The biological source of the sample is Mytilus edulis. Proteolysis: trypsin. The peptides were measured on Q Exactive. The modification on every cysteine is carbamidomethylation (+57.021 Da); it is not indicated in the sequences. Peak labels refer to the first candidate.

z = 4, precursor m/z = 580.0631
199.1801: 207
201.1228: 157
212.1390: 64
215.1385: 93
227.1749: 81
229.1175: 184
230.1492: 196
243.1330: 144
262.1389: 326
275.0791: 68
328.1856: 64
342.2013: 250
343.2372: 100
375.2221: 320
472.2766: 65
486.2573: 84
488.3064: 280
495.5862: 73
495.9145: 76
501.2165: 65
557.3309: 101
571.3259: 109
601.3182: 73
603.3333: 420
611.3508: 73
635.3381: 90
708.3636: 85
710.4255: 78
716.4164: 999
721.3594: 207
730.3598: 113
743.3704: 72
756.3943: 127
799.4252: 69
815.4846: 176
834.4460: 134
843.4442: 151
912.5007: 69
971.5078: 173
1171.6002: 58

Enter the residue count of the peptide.
20 residues.

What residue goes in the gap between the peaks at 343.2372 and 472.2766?
The separation is 129.0394, consistent with glutamate (E) at residue mass 129.0426.

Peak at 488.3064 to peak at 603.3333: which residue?
Between the peaks lies a gap of 115.0269, matching aspartate (D), for which the residue mass is 115.0269.

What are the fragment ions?
IL-CO internal 199.1801, LD-CO internal 201.1228, b2-H2O 212.1390, IE-CO internal 215.1385, IL internal 227.1749, LD internal 229.1175, b2 230.1492, IE internal 243.1330, y2 262.1389, CN internal 275.0791, VLD internal 328.1856, LDI internal 342.2013, b3 343.2372, y3 375.2221, b4 472.2766, y4 488.3064, IEEE internal 501.2165, b10++ 571.3259, b5 601.3182, y5 603.3333, b12++ 708.3636, y6 716.4164, b6 730.3598, b13-NH3++ 743.3704, y7 815.4846, b7 843.4442

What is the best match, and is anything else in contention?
{"TKIEEELKGICNSVLDILDK": "confident, 99%"}

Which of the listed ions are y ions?
y2, y3, y4, y5, y6 and y7.

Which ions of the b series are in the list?
b2, b3, b4, b5, b6, b7, b10 and b12.